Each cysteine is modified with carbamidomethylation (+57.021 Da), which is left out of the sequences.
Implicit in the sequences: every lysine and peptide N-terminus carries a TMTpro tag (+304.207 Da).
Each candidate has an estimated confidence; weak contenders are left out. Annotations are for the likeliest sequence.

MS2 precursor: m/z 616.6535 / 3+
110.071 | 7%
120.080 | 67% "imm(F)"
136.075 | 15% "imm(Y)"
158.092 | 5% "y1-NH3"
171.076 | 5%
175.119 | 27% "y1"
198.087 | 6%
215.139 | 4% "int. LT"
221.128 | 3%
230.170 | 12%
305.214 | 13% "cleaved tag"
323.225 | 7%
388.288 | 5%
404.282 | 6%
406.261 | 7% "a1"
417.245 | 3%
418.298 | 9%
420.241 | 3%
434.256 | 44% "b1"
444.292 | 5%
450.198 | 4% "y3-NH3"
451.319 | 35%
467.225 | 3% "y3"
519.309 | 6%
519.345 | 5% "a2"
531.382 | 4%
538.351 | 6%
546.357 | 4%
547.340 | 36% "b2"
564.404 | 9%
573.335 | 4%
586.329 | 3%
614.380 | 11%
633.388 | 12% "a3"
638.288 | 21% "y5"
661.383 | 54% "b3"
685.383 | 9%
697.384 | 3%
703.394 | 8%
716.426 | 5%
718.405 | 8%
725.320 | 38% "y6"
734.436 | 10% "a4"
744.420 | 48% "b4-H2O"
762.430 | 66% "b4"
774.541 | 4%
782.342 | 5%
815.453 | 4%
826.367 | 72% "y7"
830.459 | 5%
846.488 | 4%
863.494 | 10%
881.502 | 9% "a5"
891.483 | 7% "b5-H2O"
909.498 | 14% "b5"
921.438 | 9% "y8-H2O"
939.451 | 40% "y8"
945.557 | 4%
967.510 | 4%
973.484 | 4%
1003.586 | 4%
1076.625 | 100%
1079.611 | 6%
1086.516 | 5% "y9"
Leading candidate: EINTFLTSGNYER, probability 99%
Precursor error: +0.0 ppm
Explained intensity: 65%
Bond coverage: 10 of 12
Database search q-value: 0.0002
Taxon: Mus musculus
Neutral mass: 1846.939 Da

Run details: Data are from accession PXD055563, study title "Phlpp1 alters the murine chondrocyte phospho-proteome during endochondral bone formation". Source organism: Mus musculus. Experimental condition: material: chondrocytes; extract: total protein (unenriched); fraction: 04. The peptides result from digestion with trypsin. Run on Orbitrap Fusion Lumos.